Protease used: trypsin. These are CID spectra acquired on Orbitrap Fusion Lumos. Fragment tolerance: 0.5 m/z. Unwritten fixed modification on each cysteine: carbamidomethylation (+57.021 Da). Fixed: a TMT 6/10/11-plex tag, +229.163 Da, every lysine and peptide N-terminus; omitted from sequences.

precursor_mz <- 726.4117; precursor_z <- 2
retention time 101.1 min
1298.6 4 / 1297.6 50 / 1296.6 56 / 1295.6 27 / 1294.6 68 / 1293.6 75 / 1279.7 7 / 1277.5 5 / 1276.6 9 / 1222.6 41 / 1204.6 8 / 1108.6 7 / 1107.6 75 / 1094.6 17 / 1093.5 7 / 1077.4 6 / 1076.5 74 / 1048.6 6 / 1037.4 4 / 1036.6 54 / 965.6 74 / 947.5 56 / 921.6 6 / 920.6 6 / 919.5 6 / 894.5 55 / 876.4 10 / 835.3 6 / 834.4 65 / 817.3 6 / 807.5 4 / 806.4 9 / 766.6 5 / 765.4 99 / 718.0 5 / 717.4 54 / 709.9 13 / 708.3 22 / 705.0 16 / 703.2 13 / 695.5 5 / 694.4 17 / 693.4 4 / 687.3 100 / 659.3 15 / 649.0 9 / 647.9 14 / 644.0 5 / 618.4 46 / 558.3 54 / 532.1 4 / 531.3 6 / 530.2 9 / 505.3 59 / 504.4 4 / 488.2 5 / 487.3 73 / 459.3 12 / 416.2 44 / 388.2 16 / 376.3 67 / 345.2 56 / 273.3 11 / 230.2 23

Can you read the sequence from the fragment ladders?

A precursor at m/z 726.4117 with charge 2+ means a neutral mass of 1450.809 Da.

From a start of water plus a proton (19.018), the y ions read from the C-terminal end:
y1 376.3: +357.3 = K(+229.16)
y2 505.3: +129.0 = E
y3 618.4: +113.1 = L/I
y4 765.4: +147.0 = F
y5 894.5: +129.1 = E
y6 965.6: +71.1 = A
y7 1036.6: +71.0 = A
y8 1107.6: +71.0 = A
End of the y ladder to MH+: 344.2 = D with the terminal +229.16

b ions in order from the N-terminus, measured from a proton (1.007):
b1 345.2: +344.2 = D with the terminal +229.16
b2 416.2: +71.0 = A
b3 487.3: +71.1 = A
b4 558.3: +71.0 = A
b5 687.3: +129.0 = E
b6 834.4: +147.1 = F
b7 947.5: +113.1 = L/I
b8 1076.5: +129.0 = E
Last b ion to whole peptide (MH+, less water): 357.3 = K(+229.16)

Calculated mass 1450.807 Da; matched peptide DAAAEFLEK. Note that the steps do not separate L from I.

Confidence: 0.99
Labelled peaks: 345.2 = b1+; 376.3 = y1+; 388.2 = a2+; 416.2 = b2+; 459.3 = a3+; 487.3 = b3+; 488.2 = b3+ iso1; 505.3 = y2+; 558.3 = b4+; 618.4 = y3+; 659.3 = a5+; 687.3 = b5+; 717.4 = precursor-H2O++; 765.4 = y4+; 766.6 = y4+ iso1; 806.4 = a6+; 834.4 = b6+; 835.3 = b6+ iso1; 876.4 = y5-H2O+; 894.5 = y5+; 919.5 = a7+; 947.5 = b7+; 965.6 = y6+; 1036.6 = y7+; 1037.4 = y7+ iso1; 1048.6 = a8+; 1076.5 = b8+; 1077.4 = b8+ iso1; 1107.6 = y8+; 1108.6 = y8+ iso1